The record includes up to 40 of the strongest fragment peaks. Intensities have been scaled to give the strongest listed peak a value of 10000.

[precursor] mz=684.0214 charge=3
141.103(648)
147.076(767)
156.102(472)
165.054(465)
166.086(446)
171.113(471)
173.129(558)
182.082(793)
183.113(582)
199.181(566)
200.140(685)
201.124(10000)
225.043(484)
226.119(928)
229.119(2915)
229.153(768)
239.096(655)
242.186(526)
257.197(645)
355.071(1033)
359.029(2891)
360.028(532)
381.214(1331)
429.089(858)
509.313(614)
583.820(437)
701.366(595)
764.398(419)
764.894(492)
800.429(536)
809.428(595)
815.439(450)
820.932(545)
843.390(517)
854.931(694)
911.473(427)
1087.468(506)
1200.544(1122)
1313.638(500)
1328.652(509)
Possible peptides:
- DILGVDRNVSDDELKKAY (high, 90%)
Modified residues: none
Calculated monoisotopic mass: 2049.0378 Da
Precursor mass error: +2.2 ppm
Protein: Chaperone protein DnaJ (dnaJ, A0A0K2GD60)
Protein positions: 11-28
Protein's organism: Nitrospira moscoviensis
Observed mass: 2049.042 Da
Stretches of unproven order: D1-I2, G4-L14, K16-A17
Annotated peaks:
m/z 171.113: internal-LG
m/z 182.082: y_1
m/z 200.140: internal-KA
m/z 201.124: a_2
m/z 229.119: b_2
m/z 242.186: internal-LK
m/z 257.197: internal-KK
m/z 381.214: y_3
m/z 509.313: y_4
m/z 854.931: y_15²⁺
m/z 911.473: y_16²⁺

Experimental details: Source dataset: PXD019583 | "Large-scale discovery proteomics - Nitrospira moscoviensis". Sampled organism(s): Nitrospira moscoviensis. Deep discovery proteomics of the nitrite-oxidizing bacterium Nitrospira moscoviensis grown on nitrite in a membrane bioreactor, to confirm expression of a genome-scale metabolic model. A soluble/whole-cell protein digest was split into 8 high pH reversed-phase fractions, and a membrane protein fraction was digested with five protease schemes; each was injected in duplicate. Sample conditions: strain: M-1; genome: NZ_CP011801.1; material: cells; medium: NOB mineral salts medium with nitrite; setting: membrane bioreactor, steady state; extract: membrane protein fraction (DDM solubilised). Enzyme: chymotrypsin. Measurements were performed with Q Exactive as the instrument.